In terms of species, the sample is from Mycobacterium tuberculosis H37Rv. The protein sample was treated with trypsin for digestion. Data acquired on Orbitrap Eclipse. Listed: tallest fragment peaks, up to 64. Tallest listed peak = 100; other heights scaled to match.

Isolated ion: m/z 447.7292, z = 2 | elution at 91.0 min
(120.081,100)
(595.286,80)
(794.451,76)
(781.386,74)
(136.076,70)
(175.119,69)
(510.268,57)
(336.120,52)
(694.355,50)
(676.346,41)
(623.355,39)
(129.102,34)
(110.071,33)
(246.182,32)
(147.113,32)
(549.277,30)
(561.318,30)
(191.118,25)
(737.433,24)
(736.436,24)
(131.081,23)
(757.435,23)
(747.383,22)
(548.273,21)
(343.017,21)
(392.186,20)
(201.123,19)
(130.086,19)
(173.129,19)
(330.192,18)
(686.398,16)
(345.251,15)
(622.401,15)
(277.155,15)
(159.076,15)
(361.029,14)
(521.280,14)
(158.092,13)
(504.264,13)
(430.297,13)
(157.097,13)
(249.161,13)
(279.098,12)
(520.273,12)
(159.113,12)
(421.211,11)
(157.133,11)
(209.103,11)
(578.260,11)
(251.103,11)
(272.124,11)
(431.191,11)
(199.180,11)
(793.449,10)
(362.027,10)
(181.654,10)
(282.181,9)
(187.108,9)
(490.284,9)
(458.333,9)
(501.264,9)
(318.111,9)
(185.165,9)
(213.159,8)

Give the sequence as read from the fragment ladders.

Precursor record: m/z 447.7292 | charge 2+ | neutral mass 893.444 Da.

The y ladder begins at 19.018 (water plus a proton) and is read from the C-terminus:
y1 175.119: +156.101 = R
y(n) 490.284: +315.165 = a gap that this step does not resolve
y(n) 561.318: +71.034 = A
y(n) 676.346: +115.028 = D
y(n) 747.383: +71.037 = A
Interval from the last y ion to the full peptide (MH+): 147.07 = F

Reading, N- to C-terminus: FADA{315.165}R (unresolved stretches are given as masses).

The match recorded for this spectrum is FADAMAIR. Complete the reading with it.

Gap 315.165 -> MAI (315.162)
Calculated mass 893.443 Da; observed 893.444 Da.

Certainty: confident, 99%
Interpreted peaks:
120.081 imm. F
175.119 y1
676.346 y6
561.318 y5
191.118 a2
747.383 y7
158.092 y1-NH3
490.284 y4
Looks chimeric with: VGDYLVVK [z=2] - y1 147.113, b2 157.097, y2 246.182, b3 272.124, y3 345.251, y4 458.333, b5 548.273, y7 793.449